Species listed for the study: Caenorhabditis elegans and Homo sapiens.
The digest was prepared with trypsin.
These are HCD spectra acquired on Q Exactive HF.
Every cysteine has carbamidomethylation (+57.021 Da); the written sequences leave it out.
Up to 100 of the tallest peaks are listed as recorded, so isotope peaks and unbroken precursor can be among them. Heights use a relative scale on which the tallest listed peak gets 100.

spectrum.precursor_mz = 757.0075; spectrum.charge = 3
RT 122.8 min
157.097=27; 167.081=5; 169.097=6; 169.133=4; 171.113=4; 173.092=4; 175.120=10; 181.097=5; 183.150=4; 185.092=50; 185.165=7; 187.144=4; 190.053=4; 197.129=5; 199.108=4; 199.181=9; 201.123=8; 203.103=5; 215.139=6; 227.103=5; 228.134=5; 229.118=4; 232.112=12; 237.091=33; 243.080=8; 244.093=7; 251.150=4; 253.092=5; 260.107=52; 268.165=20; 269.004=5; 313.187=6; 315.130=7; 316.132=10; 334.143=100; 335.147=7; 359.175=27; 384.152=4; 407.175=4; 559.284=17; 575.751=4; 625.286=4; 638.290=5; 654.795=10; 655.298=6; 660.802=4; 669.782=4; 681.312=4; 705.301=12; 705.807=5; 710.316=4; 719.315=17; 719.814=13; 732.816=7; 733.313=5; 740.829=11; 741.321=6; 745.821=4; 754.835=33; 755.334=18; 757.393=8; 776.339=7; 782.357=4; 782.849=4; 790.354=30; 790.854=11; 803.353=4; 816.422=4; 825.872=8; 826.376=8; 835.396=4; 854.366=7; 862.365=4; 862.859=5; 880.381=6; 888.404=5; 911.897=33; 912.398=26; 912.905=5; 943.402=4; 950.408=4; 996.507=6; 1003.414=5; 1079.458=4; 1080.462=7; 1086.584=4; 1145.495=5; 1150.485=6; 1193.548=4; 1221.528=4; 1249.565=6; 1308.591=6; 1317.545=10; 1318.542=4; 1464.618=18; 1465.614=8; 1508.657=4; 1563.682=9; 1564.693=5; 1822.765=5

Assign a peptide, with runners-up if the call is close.
VCVFGDQHHLDEAAAGDIPSM, 0.99

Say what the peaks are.
y2 (237.09), y3 (334.14), b2 (260.11), b3 (359.18), b8 (943.40), b9 (1080.46), b10 (1193.55), b11 (1308.59), b11²⁺ (654.80), b12²⁺ (719.32), b13 (1508.66), b13²⁺ (754.84), b14²⁺ (790.35), b15²⁺ (825.87), b17 (1822.77), b17²⁺ (911.90), y3-H2O (316.13), b12-H2O²⁺ (710.32), b13-H2O²⁺ (745.82), a2 (232.11), internal PS-CO (157.10), internal PS-H2O (167.08), internal PS (185.09), internal LD-CO (201.12), internal LD (229.12), internal DQ (244.09), internal HL (251.15), internal AAGD (315.13), internal CVF (407.18), y3 13C (335.15), b11²⁺ 13C (655.30), b12²⁺ 13C (719.81), b13²⁺ 13C (755.33), b14²⁺ 13C (790.85), b15²⁺ 13C (826.38), b17²⁺ 13C (912.40), b17²⁺ 13C2 (912.91)

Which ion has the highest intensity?
The signal at m/z 334.143 corresponds to y3, namely the last 3 residues (PSM), charge 1+.

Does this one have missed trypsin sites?
There are none.

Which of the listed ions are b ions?
b2, b3, b8, b9, b10, b11, b12, b13, b14, b15 and b17.